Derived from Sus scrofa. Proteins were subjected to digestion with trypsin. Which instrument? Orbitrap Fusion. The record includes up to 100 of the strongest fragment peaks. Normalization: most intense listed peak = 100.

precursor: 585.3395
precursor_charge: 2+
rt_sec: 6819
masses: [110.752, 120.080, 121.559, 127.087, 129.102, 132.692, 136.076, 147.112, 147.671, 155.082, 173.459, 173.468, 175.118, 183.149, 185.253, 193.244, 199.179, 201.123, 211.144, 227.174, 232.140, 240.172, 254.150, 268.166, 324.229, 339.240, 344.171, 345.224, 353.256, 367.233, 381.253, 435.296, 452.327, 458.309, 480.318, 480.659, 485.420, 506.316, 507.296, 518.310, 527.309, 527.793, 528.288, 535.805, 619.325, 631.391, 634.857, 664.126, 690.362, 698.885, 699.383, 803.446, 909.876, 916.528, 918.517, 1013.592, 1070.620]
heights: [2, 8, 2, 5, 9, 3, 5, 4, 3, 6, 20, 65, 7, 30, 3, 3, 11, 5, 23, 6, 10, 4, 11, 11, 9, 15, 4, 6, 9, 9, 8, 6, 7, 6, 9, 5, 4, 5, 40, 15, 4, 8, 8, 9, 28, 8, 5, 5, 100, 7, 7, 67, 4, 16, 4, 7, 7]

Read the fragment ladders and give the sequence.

Precursor m/z 585.3395 at 2+ works out to 1168.664 Da neutral mass.

Reading from the C-terminal end, the y series starts at water plus a proton (19.018):
y1 175.118: +156.100 = R
y2 232.140: +57.022 = G
y3 345.224: +113.084 = L/I
y4 458.309: +113.085 = L/I
y5 619.325: +161.016 = C(+58.01)
y6 690.362: +71.037 = A
y7 803.446: +113.084 = L/I
y8 916.528: +113.082 = L/I
y9 1013.592: +97.064 = P
From the end of the y ladder to the whole peptide (MH+): 156.08 = tentatively G + V, order unknown

b ladder from the N-terminus, baseline proton = 1.007:
b ion 254.150: +253.143 = tentatively P + R, order unknown
b ion 367.233: +113.083 = L/I
b ion 480.318: +113.085 = L/I

That gives [gap 156.08]PLLAC(cm)LLGR; these steps do not settle the rest. L is written for L/I.

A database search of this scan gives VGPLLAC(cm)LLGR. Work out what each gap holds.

- VG: calculated 156.090, observed 156.08
The peptide's calculated mass is 1168.664 Da.

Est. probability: 99%
Interpreted peaks: 127.087 internal-GP-CO | 129.102 a2 | 155.082 internal-GP | 175.118 y1 | 183.149 internal-PL-CO | 199.179 internal-LL-CO | 211.144 internal-PL | 227.174 internal-LL | 232.140 y2 | 254.150 b3 | 268.166 internal-GPL | 324.229 internal-PLL | 339.240 a4 | 345.224 y3 | 367.233 b4 | 381.253 internal-GPLL | 458.309 y4 | 480.318 b5 | 507.296 y9++ | 535.805 y10++ | 619.325 y5 | 690.362 y6 | 803.446 y7 | 916.528 y8 | 1013.592 y9